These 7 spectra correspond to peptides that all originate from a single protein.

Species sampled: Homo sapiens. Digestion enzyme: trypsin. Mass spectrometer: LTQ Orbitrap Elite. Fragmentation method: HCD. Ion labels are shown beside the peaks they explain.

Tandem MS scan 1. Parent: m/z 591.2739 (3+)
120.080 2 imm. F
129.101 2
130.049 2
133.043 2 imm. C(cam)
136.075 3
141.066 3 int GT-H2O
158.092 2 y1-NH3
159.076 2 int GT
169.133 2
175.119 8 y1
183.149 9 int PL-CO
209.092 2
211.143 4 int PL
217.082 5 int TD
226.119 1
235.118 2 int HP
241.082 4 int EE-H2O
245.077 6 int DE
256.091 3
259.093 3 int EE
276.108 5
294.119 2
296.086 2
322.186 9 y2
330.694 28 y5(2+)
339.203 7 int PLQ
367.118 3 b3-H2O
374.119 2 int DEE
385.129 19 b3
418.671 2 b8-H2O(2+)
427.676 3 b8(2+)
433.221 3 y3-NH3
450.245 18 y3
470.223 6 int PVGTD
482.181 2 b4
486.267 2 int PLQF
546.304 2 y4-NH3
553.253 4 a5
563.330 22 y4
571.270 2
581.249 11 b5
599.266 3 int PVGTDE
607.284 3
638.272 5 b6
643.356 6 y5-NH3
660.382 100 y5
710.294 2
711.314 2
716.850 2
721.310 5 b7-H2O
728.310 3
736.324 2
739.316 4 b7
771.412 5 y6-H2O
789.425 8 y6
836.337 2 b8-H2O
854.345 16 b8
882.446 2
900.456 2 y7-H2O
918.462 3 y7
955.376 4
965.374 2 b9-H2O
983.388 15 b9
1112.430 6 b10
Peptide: SC[Carbamidomethyl]HPVGTDEEPLQFR
Conf.: 99%

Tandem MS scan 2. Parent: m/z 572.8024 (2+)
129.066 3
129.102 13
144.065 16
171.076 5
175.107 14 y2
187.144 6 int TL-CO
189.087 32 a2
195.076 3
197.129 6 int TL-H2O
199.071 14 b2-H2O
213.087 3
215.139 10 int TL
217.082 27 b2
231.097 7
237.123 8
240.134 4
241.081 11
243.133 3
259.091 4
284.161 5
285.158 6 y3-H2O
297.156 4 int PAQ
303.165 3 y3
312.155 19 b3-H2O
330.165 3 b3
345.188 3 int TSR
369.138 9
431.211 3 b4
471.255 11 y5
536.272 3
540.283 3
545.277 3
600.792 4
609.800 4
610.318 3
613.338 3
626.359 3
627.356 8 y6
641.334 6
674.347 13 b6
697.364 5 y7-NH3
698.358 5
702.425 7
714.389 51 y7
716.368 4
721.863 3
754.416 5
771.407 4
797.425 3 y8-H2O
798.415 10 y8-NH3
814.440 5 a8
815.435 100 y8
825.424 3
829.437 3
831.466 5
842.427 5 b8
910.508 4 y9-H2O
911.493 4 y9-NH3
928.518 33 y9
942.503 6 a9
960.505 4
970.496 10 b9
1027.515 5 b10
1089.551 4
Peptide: DTLTSRPAQGV
Conf.: 99%

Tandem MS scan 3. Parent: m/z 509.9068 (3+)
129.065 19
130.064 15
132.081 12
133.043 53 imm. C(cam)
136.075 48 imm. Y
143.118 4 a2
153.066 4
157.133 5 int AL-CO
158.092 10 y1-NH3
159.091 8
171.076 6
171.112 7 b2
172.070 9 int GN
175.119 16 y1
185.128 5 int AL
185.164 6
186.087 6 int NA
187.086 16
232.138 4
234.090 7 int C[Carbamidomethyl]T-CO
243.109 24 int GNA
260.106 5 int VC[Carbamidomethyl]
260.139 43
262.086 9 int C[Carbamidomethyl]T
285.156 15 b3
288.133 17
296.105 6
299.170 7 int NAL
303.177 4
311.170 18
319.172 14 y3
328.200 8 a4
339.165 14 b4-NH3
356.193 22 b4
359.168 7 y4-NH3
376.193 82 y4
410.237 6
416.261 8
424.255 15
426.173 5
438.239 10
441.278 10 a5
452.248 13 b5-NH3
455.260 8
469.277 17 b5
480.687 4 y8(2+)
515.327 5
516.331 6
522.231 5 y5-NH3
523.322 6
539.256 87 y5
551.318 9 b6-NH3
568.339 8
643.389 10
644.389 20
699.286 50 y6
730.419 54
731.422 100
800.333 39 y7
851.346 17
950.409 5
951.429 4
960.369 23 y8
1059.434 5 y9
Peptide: LGNALVC[Carbamidomethyl]TC[Carbamidomethyl]YGGSR
Conf.: 99%

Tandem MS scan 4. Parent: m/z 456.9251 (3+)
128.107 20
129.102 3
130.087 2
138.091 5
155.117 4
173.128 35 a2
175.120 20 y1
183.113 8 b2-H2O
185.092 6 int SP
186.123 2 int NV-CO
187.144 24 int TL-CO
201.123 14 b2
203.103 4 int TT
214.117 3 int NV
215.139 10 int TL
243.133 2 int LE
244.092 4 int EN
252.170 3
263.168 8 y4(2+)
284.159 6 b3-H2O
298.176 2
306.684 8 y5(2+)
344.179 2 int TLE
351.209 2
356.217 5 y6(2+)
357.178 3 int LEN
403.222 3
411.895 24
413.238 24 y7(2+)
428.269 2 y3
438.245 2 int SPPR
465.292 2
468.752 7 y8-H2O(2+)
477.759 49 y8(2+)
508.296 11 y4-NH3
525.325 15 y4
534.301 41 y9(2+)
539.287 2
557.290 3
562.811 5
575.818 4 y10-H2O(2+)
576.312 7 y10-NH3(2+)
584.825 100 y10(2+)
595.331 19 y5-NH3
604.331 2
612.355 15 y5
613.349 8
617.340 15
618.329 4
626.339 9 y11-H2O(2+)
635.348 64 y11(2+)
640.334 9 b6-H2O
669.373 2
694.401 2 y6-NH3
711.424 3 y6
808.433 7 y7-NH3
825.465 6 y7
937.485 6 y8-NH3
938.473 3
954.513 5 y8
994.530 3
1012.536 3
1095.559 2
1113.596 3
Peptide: VTTLENVSPPRR
Conf.: 99%

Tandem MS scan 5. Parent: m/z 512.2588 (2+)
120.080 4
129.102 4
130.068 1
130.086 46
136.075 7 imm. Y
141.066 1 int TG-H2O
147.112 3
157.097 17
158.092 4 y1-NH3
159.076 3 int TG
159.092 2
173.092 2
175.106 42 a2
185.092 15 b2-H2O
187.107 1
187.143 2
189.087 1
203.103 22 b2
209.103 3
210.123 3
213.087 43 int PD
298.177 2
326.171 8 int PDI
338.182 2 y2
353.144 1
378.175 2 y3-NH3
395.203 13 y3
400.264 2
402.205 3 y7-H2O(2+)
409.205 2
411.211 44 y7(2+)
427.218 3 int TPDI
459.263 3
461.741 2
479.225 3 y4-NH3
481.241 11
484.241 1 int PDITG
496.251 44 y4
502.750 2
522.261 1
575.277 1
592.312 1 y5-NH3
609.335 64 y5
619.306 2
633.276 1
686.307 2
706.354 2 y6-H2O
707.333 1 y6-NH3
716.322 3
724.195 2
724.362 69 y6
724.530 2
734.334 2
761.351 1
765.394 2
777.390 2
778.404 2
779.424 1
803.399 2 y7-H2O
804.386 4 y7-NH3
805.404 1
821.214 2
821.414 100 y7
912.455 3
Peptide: TTPDITGYR
Conf.: 99%

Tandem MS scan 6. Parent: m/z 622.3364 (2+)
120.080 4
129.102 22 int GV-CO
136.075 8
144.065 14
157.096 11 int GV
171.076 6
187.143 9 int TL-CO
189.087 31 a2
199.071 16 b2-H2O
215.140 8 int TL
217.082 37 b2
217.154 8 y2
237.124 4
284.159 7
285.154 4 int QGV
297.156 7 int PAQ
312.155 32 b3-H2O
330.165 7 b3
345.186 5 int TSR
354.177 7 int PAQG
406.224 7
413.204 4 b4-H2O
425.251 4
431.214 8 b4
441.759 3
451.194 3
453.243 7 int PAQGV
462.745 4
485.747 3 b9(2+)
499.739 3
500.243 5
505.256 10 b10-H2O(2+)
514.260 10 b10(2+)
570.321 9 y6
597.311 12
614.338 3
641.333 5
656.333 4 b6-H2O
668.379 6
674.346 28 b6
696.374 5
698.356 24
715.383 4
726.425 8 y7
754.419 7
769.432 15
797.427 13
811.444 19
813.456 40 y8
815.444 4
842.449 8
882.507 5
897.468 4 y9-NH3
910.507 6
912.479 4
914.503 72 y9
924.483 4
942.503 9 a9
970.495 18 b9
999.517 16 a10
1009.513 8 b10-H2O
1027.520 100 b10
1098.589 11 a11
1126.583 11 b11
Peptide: DTLTSRPAQGVV
Conf.: 99%

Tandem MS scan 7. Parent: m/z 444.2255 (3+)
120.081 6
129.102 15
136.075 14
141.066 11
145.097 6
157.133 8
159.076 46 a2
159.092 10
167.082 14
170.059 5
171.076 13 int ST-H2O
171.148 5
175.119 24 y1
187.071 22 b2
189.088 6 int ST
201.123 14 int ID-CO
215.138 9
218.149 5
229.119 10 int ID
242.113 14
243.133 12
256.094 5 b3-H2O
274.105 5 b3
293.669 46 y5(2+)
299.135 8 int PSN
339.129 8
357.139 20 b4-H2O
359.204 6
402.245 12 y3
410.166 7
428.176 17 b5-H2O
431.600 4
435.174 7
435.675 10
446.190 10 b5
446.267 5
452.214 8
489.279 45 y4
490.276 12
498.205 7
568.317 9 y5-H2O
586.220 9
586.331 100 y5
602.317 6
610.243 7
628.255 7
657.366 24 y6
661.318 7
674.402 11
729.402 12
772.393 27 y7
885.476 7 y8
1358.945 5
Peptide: DASTAIDAPSNLR
Conf.: 99%

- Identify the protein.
  Fibronectin (FN1, P02751).